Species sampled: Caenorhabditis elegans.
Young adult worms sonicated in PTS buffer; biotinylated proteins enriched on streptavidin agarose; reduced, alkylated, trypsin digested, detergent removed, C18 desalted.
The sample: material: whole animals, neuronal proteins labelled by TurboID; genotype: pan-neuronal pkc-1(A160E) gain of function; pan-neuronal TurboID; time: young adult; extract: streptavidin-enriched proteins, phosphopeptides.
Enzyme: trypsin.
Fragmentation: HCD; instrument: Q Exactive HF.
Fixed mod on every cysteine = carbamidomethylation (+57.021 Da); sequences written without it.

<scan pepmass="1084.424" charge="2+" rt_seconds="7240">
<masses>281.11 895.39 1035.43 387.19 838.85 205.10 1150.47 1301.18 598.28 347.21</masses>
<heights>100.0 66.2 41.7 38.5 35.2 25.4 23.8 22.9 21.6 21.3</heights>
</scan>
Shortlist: {"KEEPKEES[Phospho]DDDMGFGLFD": "low, 60%"}
Measured neutral mass: 2166.833 Da
Fragment annotation:
205.10 → int GF
281.11 → y2
387.19 → b3
598.28 → y5
838.85 → b15-H3PO4^2
895.39 → b16-H3PO4^2
1035.43 → parent-H3PO4^2